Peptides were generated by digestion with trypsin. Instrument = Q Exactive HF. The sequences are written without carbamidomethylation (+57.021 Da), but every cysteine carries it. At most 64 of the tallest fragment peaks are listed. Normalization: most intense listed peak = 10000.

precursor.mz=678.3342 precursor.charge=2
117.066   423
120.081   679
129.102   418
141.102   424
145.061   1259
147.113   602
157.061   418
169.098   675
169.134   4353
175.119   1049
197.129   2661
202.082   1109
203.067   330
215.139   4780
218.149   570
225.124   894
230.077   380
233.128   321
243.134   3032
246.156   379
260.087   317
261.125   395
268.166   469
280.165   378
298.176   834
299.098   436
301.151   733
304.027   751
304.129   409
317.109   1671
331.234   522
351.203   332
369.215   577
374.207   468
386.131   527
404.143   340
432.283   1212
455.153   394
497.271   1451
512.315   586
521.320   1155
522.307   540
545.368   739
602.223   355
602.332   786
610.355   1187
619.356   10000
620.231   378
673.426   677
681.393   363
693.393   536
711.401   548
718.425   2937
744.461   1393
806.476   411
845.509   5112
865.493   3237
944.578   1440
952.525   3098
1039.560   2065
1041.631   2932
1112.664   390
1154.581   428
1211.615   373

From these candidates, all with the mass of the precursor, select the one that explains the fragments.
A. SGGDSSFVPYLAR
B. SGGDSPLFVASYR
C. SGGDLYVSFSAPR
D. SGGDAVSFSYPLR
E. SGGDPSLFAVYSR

SGGDSSFVPYLAR, listed as A. Matched b and y ions: 14 for A, 9 for B, 7 for C, 7 for D and 7 for E.

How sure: very strong, 99%
Peak annotations: {"175.12": "y1", "246.16": "y2", "522.31": "y4", "619.36": "y5", "718.43": "y6", "865.49": "y7", "952.53": "y8", "1039.56": "y9", "1154.58": "y10", "1211.62": "y11", "145.06": "b2", "202.08": "b3", "317.11": "b4", "404.14": "b5", "602.33": "y5-NH3", "351.20": "y6-NH3^2", "299.10": "b4-H2O", "386.13": "b5-H2O", "620.23": "b7-H2O", "117.07": "a2", "169.13": "int(VP-CO)", "197.13": "int(VP)", "203.07": "int(DS)", "230.08": "int(GGD)", "233.13": "int(PY-CO)", "260.09": "int(GDS)", "261.13": "int(PY)", "374.21": "int(PYL)", "120.08": "imm F"}